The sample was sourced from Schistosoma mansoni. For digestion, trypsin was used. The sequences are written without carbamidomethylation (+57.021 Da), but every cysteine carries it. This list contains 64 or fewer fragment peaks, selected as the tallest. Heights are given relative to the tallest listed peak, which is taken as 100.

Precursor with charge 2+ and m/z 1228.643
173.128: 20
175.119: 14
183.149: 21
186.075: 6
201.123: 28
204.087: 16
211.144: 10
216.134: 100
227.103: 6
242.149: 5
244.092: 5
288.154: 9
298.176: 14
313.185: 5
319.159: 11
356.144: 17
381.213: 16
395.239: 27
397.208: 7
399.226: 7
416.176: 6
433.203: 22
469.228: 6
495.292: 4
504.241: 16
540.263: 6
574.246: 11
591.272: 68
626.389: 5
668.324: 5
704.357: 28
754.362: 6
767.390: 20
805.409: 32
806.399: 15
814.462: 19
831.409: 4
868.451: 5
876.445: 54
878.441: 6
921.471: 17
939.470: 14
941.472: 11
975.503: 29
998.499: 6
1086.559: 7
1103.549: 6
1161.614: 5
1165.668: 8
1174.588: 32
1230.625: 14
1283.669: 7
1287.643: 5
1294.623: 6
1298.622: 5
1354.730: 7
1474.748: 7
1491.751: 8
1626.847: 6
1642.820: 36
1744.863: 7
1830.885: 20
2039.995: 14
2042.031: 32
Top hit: SLSKPISTPEEIAQVATISANGDK [99%]
Modified residues: none | Intensity explained: 67% | Bond coverage: 14 of 23 | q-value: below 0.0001
Ions assigned: 173.128 a_2; 183.149 PI-CO internal; 201.123 b_2; 211.144 PI internal; 216.134 SK internal; 227.103 PE internal; 288.154 b_3; 298.176 PIS internal; 313.185 SKP internal; 319.159 y_3; 356.144 PEE internal; 399.226 b_4-NH3; 416.176 y_4-NH3; 433.203 y_4; 469.228 PEEI internal; 495.292 b_5-H2O; 504.241 y_5; 540.263 PEEIA internal; 574.246 y_6-NH3; 591.272 y_6; 626.389 b_6; 668.324 PEEIAQ internal; 704.357 y_7; 805.409 y_8; 814.462 b_8; 868.451 b_17-NH3++; 876.445 y_9; 975.503 y_10; 1086.559 y_11-NH3; 1103.549 y_11; 1174.588 y_12; 1642.820 y_16; 1830.885 y_18